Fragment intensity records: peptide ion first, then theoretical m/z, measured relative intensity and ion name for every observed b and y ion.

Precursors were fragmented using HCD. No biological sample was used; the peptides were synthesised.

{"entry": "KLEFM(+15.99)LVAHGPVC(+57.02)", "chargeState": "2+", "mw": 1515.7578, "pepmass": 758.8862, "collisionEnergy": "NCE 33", "ions": [[179.048, 999, "y1"], [242.186, 204, "b2"], [278.117, 148, "y2"], [371.229, 216, "b3"], [375.170, 488, "y3"], [432.191, 761, "y4"], [518.297, 68, "b4"], [543.294, 114, "b9^2"], [569.250, 613, "y5"], [571.805, 341, "b10^2"], [620.331, 102, "b11^2"], [640.287, 443, "y6"], [665.333, 57, "b5"], [669.866, 204, "b12^2"], [739.356, 148, "y7"], [778.417, 102, "b6"], [852.440, 193, "y8"], [877.485, 136, "b7"], [948.522, 227, "b8"], [999.475, 102, "y9"], [1085.581, 193, "b9"], [1142.603, 114, "b10"], [1146.543, 102, "y10"], [1275.586, 148, "y11"], [1338.724, 23, "b12"], [1388.670, 57, "y12"]]}

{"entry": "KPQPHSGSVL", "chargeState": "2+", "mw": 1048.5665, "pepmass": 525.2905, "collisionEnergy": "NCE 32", "ions": [[132.102, 130, "y1"], [226.155, 100, "b2"], [231.170, 130, "y2"], [294.666, 50, "b5^2"], [338.182, 80, "b6^2"], [354.214, 170, "b3"], [366.693, 240, "b7^2"], [410.209, 999, "b8^2"], [459.743, 230, "b9^2"], [461.243, 70, "y9^2"], [462.256, 20, "y5"], [588.325, 170, "b5"], [599.315, 50, "y6"], [675.357, 50, "b6"], [696.367, 290, "y7"], [732.379, 60, "b7"], [819.411, 370, "b8"], [824.426, 30, "y8"], [918.479, 140, "b9"], [921.479, 230, "y9"]]}

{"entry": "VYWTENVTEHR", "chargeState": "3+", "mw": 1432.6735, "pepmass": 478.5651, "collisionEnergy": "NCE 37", "ions": [[156.593, 20, "y2^2"], [175.119, 599, "y1"], [263.139, 140, "b2"], [271.638, 40, "y4^2"], [312.178, 909, "y2"], [321.172, 20, "y5^2"], [378.193, 30, "y6^2"], [441.220, 280, "y3"], [442.715, 20, "y7^2"], [449.218, 20, "b3"], [493.239, 50, "y8^2"], [542.268, 999, "y4"], [586.278, 20, "y9^2"], [630.288, 20, "b10^2"], [641.337, 300, "y5"], [755.379, 549, "y6"], [793.352, 10, "b6"], [884.422, 490, "y7"], [985.470, 599, "y8"], [1171.549, 20, "y9"]]}

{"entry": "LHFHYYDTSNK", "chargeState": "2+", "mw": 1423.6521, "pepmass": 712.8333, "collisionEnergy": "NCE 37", "ions": [[147.113, 320, "y1"], [251.150, 999, "b2"], [261.156, 220, "y2"], [348.188, 80, "y3"], [398.219, 490, "b3"], [449.235, 140, "y4"], [535.278, 160, "b4"], [564.262, 50, "y5"], [727.326, 170, "y6"], [890.389, 210, "y7"], [976.431, 70, "b7"], [1027.448, 50, "y8"], [1174.516, 140, "y9"]]}

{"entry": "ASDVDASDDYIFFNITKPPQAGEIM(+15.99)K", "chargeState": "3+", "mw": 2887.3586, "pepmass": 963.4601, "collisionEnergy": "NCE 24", "ions": [[159.076, 61, "b2"], [274.103, 536, "b3"], [294.148, 37, "y2"], [373.172, 195, "b4"], [407.232, 24, "y3"], [488.199, 207, "b5"], [493.752, 85, "y9^2"], [557.800, 49, "y10^2"], [559.236, 110, "b6"], [593.296, 37, "y5"], [608.324, 37, "y11^2"], [646.268, 37, "b7"], [664.333, 12, "y6"], [664.866, 37, "y12^2"], [721.887, 61, "y13^2"], [795.421, 85, "y14^2"], [868.956, 183, "y15^2"], [876.322, 12, "b9"], [889.445, 24, "y8"], [925.498, 110, "y16^2"], [986.498, 439, "y9"], [1007.029, 122, "y17^2"], [1039.385, 24, "b10"], [1064.543, 134, "y18^2"], [1114.593, 37, "y10"], [1122.056, 305, "y19^2"], [1152.469, 24, "b11"], [1165.572, 743, "y20^2"], [1201.091, 536, "y21^2"], [1215.640, 61, "y11"], [1258.604, 999, "y22^2"], [1308.139, 110, "y23^2"], [1328.724, 12, "y12"], [1365.652, 73, "y24^2"], [1442.767, 24, "y13"], [1589.836, 24, "y14"], [1736.904, 24, "y15"]]}

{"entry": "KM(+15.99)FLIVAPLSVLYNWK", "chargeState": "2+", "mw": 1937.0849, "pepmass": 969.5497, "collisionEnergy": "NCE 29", "ions": [[147.113, 40, "y1"], [276.138, 240, "b2"], [333.192, 190, "y2"], [423.206, 90, "b3"], [447.235, 220, "y3"], [536.290, 240, "b4"], [608.362, 20, "b11^2"], [610.298, 300, "y4"], [649.374, 420, "b5"], [723.382, 230, "y5"], [748.443, 360, "b6"], [819.480, 360, "b7"], [822.451, 60, "y6"], [896.497, 20, "b15^2"], [909.483, 100, "y7"], [1029.617, 30, "b9"], [1116.649, 30, "b10"], [1119.620, 999, "y9"], [1190.657, 869, "y10"], [1215.717, 40, "b11"], [1289.725, 829, "y11"], [1328.801, 50, "b12"], [1402.809, 430, "y12"], [1491.864, 40, "b13"], [1515.893, 130, "y13"], [1605.907, 30, "b14"], [1662.962, 150, "y14"]]}

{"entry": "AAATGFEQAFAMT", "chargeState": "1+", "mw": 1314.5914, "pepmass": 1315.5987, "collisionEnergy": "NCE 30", "ions": [[143.081, 70, "b2"], [214.119, 140, "b3"], [251.106, 150, "y2"], [315.166, 210, "b4"], [372.188, 240, "b5"], [519.256, 519, "b6"], [648.299, 470, "b7"], [776.357, 829, "b8"], [847.394, 999, "b9"], [994.463, 500, "b10"], [1065.500, 170, "b11"]]}

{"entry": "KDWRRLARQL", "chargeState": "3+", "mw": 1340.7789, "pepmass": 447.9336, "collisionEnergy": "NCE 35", "ions": [[132.102, 333, "y1"], [244.129, 444, "b2"], [371.709, 333, "b5^2"], [378.746, 333, "y6^2"], [428.251, 333, "b6^2"], [487.299, 333, "y4"], [541.820, 999, "b8^2"], [549.836, 888, "y8^2"], [600.383, 222, "y5"], [607.349, 222, "y9^2"]]}

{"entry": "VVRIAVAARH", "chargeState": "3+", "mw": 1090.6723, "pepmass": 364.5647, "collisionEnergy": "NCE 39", "ions": [[156.077, 639, "y1"], [178.126, 80, "b3^2"], [192.111, 20, "y3^2"], [199.144, 100, "b2"], [227.630, 70, "y4^2"], [234.668, 20, "b4^2"], [270.187, 40, "b5^2"], [312.178, 70, "y2"], [355.245, 999, "b3"], [369.224, 40, "y7^2"], [383.215, 310, "y3"], [447.275, 30, "y8^2"], [454.252, 759, "y4"], [468.329, 320, "b4"], [496.809, 80, "y9^2"], [539.366, 639, "b5"], [553.320, 150, "y5"], [624.358, 80, "y6"], [638.435, 70, "b6"], [709.472, 10, "b7"], [737.442, 70, "y7"]]}

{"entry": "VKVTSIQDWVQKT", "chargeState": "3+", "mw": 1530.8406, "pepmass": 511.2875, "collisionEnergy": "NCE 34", "ions": [[120.066, 238, "y1"], [228.171, 352, "b2"], [238.147, 68, "y4^2"], [248.160, 999, "y2"], [258.163, 159, "b5^2"], [314.705, 23, "b6^2"], [327.239, 182, "b3"], [331.187, 34, "y5^2"], [376.219, 511, "y3"], [378.734, 23, "b7^2"], [428.287, 136, "b4"], [436.248, 23, "b8^2"], [452.730, 23, "y7^2"], [475.287, 568, "y4"], [515.319, 488, "b5"], [628.403, 307, "b6"], [661.367, 284, "y5"], [756.461, 57, "b7"], [776.394, 363, "y6"], [871.488, 261, "b8"], [904.452, 125, "y7"], [1057.568, 57, "b9"], [1104.568, 11, "y9"], [1156.636, 11, "b10"]]}

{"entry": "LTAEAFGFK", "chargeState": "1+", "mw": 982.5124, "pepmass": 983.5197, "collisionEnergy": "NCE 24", "ions": [[351.203, 659, "y3"], [415.219, 130, "b4"], [486.256, 230, "b5"], [498.271, 999, "y4"], [569.308, 939, "y5"], [633.324, 280, "b6"], [690.346, 519, "b7"], [698.351, 340, "y6"], [769.388, 330, "y7"], [837.414, 749, "b8"], [870.436, 120, "y8"]]}

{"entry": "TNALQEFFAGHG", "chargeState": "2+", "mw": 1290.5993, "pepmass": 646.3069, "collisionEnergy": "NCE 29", "ions": [[213.098, 180, "y2"], [216.098, 739, "b2"], [270.120, 160, "y3"], [287.135, 999, "b3"], [341.157, 170, "y4"], [400.219, 80, "b4"], [488.225, 230, "y5"], [635.294, 250, "y6"], [764.336, 450, "y7"], [892.395, 539, "y8"], [1005.479, 360, "y9"], [1076.516, 360, "y10"]]}

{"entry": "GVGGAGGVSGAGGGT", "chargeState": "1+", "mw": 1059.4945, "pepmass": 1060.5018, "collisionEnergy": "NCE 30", "ions": [[271.140, 90, "b4"], [291.130, 210, "y4"], [342.177, 260, "b5"], [362.167, 140, "y5"], [399.199, 569, "b6"], [419.188, 470, "y6"], [456.220, 440, "b7"], [506.221, 999, "y7"], [555.289, 400, "b8"], [605.289, 470, "y8"], [642.321, 290, "b9"], [662.310, 450, "y9"], [699.342, 190, "b10"], [719.332, 709, "y10"], [770.379, 340, "b11"], [790.369, 190, "y11"], [827.401, 230, "b12"], [847.390, 110, "y12"], [884.422, 120, "b13"], [904.412, 619, "y13"], [941.444, 130, "b14"]]}

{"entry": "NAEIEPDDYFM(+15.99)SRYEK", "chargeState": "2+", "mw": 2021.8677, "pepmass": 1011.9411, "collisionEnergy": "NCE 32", "ions": [[147.113, 40, "y1"], [186.087, 859, "b2"], [276.155, 10, "y2"], [315.130, 999, "b3"], [428.214, 210, "b4"], [439.219, 20, "y3"], [557.257, 50, "b5"], [570.263, 10, "y8^2"], [595.320, 30, "y4"], [627.777, 20, "y9^2"], [682.352, 60, "y5"], [733.816, 190, "y11^2"], [798.338, 20, "y12^2"], [829.387, 40, "y6"], [854.880, 20, "y13^2"], [919.401, 20, "y14^2"], [976.456, 50, "y7"], [1139.519, 100, "y8"], [1254.546, 70, "y9"], [1369.573, 30, "y10"], [1466.626, 360, "y11"], [1595.668, 90, "y12"], [1708.752, 30, "y13"]]}